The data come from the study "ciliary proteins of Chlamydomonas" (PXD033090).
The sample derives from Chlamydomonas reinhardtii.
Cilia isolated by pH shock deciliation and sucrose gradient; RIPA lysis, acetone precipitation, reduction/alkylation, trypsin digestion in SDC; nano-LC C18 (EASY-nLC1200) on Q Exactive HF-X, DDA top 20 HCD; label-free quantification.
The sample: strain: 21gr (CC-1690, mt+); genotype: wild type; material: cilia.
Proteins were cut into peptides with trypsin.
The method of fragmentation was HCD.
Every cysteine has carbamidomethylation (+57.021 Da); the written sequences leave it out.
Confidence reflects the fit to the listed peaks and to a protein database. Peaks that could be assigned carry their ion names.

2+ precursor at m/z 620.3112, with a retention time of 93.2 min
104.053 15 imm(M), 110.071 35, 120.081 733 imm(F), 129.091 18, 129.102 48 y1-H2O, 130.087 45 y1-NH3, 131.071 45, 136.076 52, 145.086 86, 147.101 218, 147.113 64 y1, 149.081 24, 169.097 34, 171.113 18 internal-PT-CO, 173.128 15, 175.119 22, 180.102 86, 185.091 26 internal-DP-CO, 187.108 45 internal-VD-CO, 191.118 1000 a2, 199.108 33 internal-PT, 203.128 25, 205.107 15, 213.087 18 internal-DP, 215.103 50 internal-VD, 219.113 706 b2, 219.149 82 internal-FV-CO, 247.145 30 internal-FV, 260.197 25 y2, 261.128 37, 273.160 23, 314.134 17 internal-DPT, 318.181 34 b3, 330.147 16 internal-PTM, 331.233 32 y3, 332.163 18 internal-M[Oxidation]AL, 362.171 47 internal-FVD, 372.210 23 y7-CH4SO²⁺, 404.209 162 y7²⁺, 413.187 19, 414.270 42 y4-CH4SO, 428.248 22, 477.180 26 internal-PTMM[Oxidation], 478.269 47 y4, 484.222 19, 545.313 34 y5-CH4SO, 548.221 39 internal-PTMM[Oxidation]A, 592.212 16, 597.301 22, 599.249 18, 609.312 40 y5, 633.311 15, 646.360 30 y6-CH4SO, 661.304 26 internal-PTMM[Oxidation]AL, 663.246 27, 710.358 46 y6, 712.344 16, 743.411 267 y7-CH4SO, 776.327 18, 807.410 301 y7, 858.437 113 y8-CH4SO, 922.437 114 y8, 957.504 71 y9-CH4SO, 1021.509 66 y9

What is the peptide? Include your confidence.
#1 AFVDPTMM[Oxidation]ALK - 0.98

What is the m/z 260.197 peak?
At m/z 260.197 the ion is y2, which denotes the last 2 residues (LK), charge 1+.

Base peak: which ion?
The signal at m/z 191.118 corresponds to a2, namely the first 2 residues (AF), charge 1+, minus CO.